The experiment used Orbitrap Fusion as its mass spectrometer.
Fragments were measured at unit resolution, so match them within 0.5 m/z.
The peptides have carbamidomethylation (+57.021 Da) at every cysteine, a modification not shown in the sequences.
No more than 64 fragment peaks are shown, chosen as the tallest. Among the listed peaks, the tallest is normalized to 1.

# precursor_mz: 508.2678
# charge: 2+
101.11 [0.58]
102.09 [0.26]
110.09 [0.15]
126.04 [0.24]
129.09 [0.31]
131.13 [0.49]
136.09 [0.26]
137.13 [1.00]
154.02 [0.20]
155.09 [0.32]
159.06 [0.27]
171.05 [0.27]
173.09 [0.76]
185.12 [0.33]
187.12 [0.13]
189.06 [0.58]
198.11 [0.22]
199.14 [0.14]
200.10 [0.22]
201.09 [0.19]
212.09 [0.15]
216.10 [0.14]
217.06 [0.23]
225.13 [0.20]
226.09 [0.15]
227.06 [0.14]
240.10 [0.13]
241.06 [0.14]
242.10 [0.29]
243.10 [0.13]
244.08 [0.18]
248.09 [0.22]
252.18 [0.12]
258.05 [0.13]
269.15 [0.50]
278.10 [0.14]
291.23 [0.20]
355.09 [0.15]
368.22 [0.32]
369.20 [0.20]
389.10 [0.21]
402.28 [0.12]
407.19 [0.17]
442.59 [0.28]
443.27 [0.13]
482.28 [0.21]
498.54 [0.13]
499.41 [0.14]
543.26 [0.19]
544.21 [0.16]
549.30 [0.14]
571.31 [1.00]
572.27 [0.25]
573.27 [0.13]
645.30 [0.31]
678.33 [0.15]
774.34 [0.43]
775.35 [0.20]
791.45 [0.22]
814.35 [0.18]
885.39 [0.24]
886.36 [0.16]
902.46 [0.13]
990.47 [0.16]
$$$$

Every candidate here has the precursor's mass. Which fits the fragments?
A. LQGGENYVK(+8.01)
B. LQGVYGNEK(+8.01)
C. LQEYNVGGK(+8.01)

C. Matched b and y ions per candidate: 4 for A, 4 for B and 10 for C.

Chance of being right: 0.99
Peak identities: y1-H2O = 137.13, y3 = 269.15, y7 = 774.34, y4^2 = 185.12, y1 = 155.09, y4 = 368.22, y6 = 645.30, b2 = 242.10, Y immonium = 136.09, y8-NH3 = 885.39, y5 = 482.28, b2-NH3 = 225.13, y7 13C = 775.35, y8-NH3 13C = 886.36, y2 = 212.09, precursor-H2O^2 = 499.41, y8 = 902.46